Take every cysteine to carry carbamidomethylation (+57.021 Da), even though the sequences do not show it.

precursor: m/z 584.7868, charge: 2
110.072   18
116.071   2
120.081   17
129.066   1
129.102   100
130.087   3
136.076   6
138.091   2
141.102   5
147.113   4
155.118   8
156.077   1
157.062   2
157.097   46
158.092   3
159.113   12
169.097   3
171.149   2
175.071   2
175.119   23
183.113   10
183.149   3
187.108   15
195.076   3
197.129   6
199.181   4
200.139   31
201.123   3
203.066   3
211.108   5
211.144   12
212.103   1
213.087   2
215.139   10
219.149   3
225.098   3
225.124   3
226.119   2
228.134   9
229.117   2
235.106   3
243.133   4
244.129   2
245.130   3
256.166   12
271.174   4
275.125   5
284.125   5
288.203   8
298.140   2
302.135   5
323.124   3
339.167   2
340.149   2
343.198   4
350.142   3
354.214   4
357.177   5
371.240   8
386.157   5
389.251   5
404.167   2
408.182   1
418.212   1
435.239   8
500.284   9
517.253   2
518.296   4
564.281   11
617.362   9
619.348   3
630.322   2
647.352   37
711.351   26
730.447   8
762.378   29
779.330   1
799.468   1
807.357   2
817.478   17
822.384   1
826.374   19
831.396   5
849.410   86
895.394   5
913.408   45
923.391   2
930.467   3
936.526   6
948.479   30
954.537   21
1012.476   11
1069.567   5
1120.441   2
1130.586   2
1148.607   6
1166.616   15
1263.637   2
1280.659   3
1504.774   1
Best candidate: GVVSDFEM[Oxidation]LR [confident, 99%]
Elemental formula: C50H81N13O17S
Error: -0.3 ppm
Precursor neutral mass: 1167.559 Da
Peak annotations: {"129.102": "a2", "849.410": "y7-CH4SO", "157.097": "b2", "913.408": "y7", "647.352": "y5-CH4SO", "948.479": "y8-CH4SO", "762.378": "y6-CH4SO", "711.351": "y5", "175.119": "y1", "826.374": "y6", "120.081": "immonium F", "256.166": "b3", "564.281": "y4", "1012.476": "y8", "500.284": "y4-CH4SO", "371.240": "y3-CH4SO", "435.239": "y3", "288.203": "y2", "895.394": "y7-H2O", "302.135": "int. VSD", "284.125": "int. VSD-H2O", "271.174": "y2-NH3", "343.198": "b4", "158.092": "y1-NH3", "418.212": "y3-NH3"}

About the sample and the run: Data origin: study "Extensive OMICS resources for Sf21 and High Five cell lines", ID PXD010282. Species listed for the study: Spodoptera frugiperda and Trichoplusia ni. The sample: strain: Sf21; material: cells; extract: tryptic peptides, high pH reversed-phase prefractionated; method: MaxQuant Andromeda peak list, HCD FTMS. The proteins underwent trypsin digestion. Fragment m/z values are singly charged equivalents where a charge could be assigned, and as recorded otherwise.